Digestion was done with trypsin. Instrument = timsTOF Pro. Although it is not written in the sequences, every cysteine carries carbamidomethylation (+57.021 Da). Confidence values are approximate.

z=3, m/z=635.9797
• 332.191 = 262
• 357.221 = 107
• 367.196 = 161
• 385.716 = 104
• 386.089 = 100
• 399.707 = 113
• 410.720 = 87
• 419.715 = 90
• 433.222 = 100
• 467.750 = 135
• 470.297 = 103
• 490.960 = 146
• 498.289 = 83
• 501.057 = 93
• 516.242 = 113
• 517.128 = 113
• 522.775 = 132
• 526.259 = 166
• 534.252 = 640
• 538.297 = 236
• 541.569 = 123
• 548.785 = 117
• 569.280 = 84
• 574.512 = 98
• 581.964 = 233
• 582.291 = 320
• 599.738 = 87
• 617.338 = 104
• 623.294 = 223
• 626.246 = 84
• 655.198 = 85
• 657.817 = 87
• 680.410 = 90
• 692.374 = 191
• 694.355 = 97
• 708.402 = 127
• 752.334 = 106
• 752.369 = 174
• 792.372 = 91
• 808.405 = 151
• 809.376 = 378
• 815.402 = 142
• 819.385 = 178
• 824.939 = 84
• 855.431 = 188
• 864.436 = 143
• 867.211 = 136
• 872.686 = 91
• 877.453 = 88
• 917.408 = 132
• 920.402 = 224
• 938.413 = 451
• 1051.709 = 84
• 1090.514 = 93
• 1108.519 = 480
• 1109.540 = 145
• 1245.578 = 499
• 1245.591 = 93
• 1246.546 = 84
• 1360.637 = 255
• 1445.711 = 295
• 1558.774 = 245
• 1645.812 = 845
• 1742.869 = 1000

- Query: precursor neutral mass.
  From (m/z − 1.00728) × 3 we get 1904.917 Da.

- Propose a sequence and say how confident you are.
  YPSLSLHGIEGAFSDGGAK (almost certain, 99%)

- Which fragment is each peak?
  1742.869: y18, 1645.812: y17, 534.252: y6, 1108.519: y12, 938.413: y10, 809.376: y9, 1445.711: y15, 332.191: y4, 1558.774: y16, 920.402: y10-H2O, 623.294: y13++, 855.431: b8, 752.369: y8, 526.259: y11++, 399.707: b7++, 516.242: y6-H2O, 1090.514: y12-H2O, 1245.591: y13, 498.289: int(PSLSL)

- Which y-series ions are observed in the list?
  y4, y6, y8, y9, y10, y11, y12, y13, y15, y16, y17 and y18.

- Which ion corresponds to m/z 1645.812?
  m/z 1645.812 corresponds to y17, i.e. the last 17 residues (SLSLHGIEGAFSDGGAK), charge 1+.

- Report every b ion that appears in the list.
  b7 and b8.